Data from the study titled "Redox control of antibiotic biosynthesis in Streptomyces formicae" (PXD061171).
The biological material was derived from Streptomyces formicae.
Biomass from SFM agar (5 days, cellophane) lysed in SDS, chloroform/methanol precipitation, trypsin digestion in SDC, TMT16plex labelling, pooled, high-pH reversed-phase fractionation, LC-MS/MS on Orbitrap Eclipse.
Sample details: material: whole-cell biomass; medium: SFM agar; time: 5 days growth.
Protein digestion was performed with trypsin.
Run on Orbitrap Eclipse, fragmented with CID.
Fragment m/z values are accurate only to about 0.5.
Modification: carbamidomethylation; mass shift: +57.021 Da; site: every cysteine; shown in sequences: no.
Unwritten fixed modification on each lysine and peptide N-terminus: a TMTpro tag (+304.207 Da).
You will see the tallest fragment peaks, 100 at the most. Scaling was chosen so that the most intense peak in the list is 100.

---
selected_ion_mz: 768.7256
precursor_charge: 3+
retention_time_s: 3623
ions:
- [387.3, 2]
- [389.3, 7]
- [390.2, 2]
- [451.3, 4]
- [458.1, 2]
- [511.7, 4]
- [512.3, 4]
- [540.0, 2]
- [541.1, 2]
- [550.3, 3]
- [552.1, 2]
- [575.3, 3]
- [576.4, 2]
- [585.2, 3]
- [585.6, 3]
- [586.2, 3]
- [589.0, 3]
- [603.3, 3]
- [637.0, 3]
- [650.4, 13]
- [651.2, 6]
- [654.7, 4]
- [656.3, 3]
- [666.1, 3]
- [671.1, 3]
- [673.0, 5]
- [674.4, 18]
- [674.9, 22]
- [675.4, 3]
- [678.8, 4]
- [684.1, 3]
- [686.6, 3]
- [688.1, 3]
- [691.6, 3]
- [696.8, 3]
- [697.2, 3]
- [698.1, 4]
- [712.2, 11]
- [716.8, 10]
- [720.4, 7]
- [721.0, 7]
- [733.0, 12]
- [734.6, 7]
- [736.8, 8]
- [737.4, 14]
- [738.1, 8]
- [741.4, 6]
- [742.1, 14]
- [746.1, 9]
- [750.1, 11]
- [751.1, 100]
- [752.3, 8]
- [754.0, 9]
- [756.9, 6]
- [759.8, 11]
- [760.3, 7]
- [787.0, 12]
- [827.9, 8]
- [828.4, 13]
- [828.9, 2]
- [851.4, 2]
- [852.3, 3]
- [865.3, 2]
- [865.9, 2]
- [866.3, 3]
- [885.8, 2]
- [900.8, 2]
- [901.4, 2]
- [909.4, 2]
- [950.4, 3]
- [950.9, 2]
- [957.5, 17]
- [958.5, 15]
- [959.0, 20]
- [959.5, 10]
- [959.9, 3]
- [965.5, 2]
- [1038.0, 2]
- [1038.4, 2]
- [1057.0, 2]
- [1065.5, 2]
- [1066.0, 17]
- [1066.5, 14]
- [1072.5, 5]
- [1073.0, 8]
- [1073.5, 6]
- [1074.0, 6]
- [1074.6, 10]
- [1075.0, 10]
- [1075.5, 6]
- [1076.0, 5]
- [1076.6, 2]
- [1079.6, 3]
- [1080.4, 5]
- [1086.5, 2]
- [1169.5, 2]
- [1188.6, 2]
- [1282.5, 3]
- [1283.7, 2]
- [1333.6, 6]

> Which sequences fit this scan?
- TEDSERPLDGTPVVDVDR (confidence 0.99)

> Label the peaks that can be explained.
{"389.3": "y3+", "603.3": "y5+", "957.5": "y9+", "1072.5": "y10+", "1282.5": "y12+", "827.9": "y15++", "650.4": "b3+", "737.4": "b4+", "866.3": "b5+", "674.4": "b9++", "959.0": "b15++", "1066.0": "b17++", "390.2": "y3+ isotope", "651.2": "b3+ isotope", "1283.7": "y12+ isotope"}

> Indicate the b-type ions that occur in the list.
b3, b4, b5, b9, b15 and b17.

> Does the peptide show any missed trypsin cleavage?
None present.

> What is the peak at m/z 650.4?
The identity of the m/z 650.4 peak is b3+: the first 3 residues (TED), charge 1+.